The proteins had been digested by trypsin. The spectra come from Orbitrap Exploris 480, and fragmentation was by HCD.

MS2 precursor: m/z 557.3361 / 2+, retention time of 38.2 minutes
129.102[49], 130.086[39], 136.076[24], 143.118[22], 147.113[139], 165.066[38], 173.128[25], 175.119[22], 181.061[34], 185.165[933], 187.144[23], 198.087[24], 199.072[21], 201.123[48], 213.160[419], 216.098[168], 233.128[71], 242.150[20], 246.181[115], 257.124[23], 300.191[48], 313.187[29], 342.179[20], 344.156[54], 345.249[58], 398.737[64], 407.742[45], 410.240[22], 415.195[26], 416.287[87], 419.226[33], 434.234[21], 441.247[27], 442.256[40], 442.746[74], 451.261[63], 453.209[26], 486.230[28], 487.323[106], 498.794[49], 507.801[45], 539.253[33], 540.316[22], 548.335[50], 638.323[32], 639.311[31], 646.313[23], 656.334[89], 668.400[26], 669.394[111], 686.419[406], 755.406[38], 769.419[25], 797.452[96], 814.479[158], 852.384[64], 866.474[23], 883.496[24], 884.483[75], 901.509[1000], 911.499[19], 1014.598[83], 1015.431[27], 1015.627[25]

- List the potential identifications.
  VLSQQAAAVVK
Match confidence: near certain, 99%
Runners-up: none in contention

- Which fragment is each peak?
  y1-H2O 129.102, y1-NH3 130.086, y1 147.113, int(LS-CO) 173.128, a2 185.165, int(SQ-H2O) 198.087, int(LS) 201.123, b2 213.160, int(SQ) 216.098, int(AAV) 242.150, y2 246.181, int(QQ) 257.124, b3 300.191, int(AAAV) 313.187, int(QAAA) 342.179, int(SQQ) 344.156, y3 345.249, y8²⁺ 407.742, b4-H2O 410.240, int(SQQA) 415.195, y4 416.287, y9-H2O²⁺ 442.256, y9-NH3²⁺ 442.746, y9²⁺ 451.261, y5 487.323, y10-H2O²⁺ 498.794, y10²⁺ 507.801, precursor-H2O²⁺ 548.335, y7-NH3 669.394, y7 686.419, b8 769.419, y8-NH3 797.452, y8 814.479, y9-H2O 883.496, y9-NH3 884.483, y9 901.509, y10 1014.598